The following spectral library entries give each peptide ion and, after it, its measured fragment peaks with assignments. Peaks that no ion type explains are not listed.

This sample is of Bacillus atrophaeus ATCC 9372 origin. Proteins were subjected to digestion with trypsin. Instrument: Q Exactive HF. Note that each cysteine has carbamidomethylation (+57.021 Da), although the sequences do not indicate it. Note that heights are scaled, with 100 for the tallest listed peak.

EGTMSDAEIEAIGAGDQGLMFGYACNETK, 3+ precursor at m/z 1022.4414
(244.091,10) internal DQ
(248.159,12) y2+
(288.117,5) b3+
(299.169,7) internal QGL
(301.113,19) internal GDQ
(314.171,7) internal AEI
(358.134,7) internal GDQG
(401.147,10) b4-H2O+
(491.243,15) y4+
(545.238,6) y9++
(603.202,8) b6-H2O+
(651.272,31) y5+
(674.243,12) b7-H2O+
(692.250,9) b7+
(722.311,50) y6+
(803.279,18) b8-H2O+
(821.288,15) b8+
(885.377,31) y7+
(916.376,15) b9-H2O+
(924.382,6) y8-H2O+
(934.377,18) b9+
(942.396,100) y8+
(1045.416,10) b10-H2O+
(1063.408,13) b10+
(1089.463,92) y9+
(1116.443,11) b11-H2O+
(1134.457,27) b11+
(1220.506,68) y10+
(1229.531,10) b12-H2O+
(1230.532,10) b12-H2O+ M+1
(1247.541,18) b12+
(1333.580,12) y11+
(1357.594,6) b14-H2O+
(1390.612,22) y12+
(1818.751,9) y17+
Chance of being right: 0.99